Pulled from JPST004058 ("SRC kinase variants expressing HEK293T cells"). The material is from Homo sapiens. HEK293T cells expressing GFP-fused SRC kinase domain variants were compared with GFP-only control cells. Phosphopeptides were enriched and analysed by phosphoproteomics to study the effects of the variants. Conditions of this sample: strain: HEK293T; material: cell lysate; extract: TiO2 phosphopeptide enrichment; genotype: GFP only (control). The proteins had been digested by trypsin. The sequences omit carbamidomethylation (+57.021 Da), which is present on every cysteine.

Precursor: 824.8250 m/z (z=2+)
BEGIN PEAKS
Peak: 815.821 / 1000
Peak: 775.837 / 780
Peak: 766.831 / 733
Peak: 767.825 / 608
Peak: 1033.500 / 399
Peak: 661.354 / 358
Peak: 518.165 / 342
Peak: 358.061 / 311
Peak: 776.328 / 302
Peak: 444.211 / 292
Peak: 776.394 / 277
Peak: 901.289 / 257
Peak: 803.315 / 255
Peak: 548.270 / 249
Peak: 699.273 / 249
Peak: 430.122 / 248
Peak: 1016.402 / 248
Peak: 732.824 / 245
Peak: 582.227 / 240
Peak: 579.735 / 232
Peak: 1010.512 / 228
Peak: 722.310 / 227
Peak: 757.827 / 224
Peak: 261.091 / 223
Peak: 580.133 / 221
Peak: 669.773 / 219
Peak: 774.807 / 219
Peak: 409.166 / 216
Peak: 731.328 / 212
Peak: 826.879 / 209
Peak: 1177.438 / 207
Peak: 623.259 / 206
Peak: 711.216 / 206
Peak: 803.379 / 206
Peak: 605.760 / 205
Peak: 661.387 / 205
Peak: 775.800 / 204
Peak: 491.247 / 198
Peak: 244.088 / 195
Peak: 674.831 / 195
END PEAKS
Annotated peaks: 358.061 y3; 518.165 y5-H3PO4; 731.328 b6-NH3; 775.837 precursor-H3PO4^2; 803.315 y7-H3PO4; 815.821 precursor-H2O^2; 901.289 y7; 1033.500 b8; 1177.438 y9
Match: ENVEYIEREES[Phospho]DG
Match confidence: 40%
Observed mass: 1647.635 Da